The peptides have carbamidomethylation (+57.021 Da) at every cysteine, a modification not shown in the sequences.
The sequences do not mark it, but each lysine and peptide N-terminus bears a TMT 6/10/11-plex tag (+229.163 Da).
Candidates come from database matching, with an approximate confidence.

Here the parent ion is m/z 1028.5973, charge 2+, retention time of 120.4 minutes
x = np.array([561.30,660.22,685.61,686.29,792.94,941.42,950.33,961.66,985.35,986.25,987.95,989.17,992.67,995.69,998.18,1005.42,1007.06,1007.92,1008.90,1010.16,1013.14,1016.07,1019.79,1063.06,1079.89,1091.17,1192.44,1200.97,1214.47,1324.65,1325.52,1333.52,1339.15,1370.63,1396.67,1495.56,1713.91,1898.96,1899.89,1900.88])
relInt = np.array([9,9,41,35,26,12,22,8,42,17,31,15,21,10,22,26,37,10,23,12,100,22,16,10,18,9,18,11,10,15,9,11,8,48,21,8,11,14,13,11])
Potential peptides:
  LEVN[Deamidated]KYQYLLTGR (25%)
Neutral mass: 2055.180 Da
Assignments: 1013.14 -> y8, 1370.63 -> y9, 685.61 -> y9(2+), 686.29 -> b4, 792.94 -> y11(2+), 1019.79 -> p-18(2+), 941.42 -> b12(2+), 1713.91 -> y12

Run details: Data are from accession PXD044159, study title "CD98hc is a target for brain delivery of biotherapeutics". Sample from Homo sapiens. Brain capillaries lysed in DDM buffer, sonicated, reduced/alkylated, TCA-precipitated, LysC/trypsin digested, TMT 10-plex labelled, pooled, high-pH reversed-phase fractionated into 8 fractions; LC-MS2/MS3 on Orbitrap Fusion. Digestion: trypsin. Instrument = Orbitrap Fusion; fragmentation = CID. Low-resolution MS/MS; allow 0.5 m/z on fragment masses.